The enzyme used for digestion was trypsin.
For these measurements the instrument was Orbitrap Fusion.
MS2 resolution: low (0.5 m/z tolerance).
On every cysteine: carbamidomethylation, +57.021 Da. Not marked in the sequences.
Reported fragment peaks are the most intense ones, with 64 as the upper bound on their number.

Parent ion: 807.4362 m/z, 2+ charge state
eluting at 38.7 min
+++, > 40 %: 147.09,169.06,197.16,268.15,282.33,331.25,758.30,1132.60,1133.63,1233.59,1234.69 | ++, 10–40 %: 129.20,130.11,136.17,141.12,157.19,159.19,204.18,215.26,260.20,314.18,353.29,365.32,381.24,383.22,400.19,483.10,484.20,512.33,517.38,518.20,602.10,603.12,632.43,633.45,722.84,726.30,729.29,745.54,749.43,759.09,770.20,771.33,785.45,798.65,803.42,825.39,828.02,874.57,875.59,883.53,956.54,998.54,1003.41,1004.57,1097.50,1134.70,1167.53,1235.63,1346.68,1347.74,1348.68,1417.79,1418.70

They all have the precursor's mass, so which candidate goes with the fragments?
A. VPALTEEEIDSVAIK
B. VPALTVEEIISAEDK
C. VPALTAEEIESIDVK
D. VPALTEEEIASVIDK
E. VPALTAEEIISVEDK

A, peptide VPALTEEEIDSVAIK. Series b and y, matched ions: 17 for A, 10 for B, 10 for C, 13 for D and 10 for E.

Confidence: 99%
Interpreted peaks: [(130.11, "y1-NH3"), (147.09, "y1"), (169.06, "a2"), (197.16, "b2"), (260.20, "y2"), (268.15, "b3"), (314.18, "y3-NH3"), (331.25, "y3"), (353.29, "a4"), (381.24, "b4"), (517.38, "y5"), (632.43, "y6"), (745.54, "y7"), (758.30, "y14++"), (798.65, "precursor-H2O++"), (874.57, "y8"), (875.59, "y8 isotope"), (1003.41, "y9"), (1004.57, "y9 isotope"), (1097.50, "b10"), (1132.60, "y10"), (1233.59, "y11"), (1234.69, "y11 isotope"), (1346.68, "y12"), (1347.74, "y12 isotope"), (1417.79, "y13")]